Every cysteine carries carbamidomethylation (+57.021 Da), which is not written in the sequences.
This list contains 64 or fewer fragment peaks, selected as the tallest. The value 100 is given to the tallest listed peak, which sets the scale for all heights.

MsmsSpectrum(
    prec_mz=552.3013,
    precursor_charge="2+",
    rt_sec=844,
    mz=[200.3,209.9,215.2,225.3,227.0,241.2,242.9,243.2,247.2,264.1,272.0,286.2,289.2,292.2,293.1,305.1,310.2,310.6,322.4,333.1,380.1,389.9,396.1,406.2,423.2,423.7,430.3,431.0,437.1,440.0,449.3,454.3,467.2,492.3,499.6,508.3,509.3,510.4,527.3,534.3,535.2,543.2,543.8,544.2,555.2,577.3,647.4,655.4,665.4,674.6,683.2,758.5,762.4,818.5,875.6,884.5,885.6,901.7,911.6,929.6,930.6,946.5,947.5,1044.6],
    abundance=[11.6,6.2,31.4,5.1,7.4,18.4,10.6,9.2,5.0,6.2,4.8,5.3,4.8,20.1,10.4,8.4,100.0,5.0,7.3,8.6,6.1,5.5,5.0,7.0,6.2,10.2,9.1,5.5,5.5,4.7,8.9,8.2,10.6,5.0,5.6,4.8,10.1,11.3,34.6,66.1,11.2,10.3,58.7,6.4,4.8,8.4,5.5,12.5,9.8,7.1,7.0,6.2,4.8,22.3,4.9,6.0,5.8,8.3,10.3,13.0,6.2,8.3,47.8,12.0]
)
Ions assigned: 430.3: y4; 527.3: y5; 655.4: y6; 818.5: y7; 947.5: y8; 286.2: b2; 449.3: b3; 577.3: b4; 929.6: b8; 509.3: y5-H2O; 510.4: y5-NH3; 911.6: b8-H2O; 543.8: precursor-H2O 2+; 930.6: b8 isotope
Interpretation: REYKPPGTR, high
Elemental formula: C48H78N16O14 | Intensity explained: 32% | Bond coverage: 6 of 8 | Order not shown by the fragments: P6-T8

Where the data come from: Material from Homo sapiens was analysed. Recorded for this sample: method: Orbitrap Fusion Lumos, label-free. The proteins were cleaved with trypsin. Fragmentation mode: HCD. Fragment masses are of low resolution, good to about 0.5 m/z.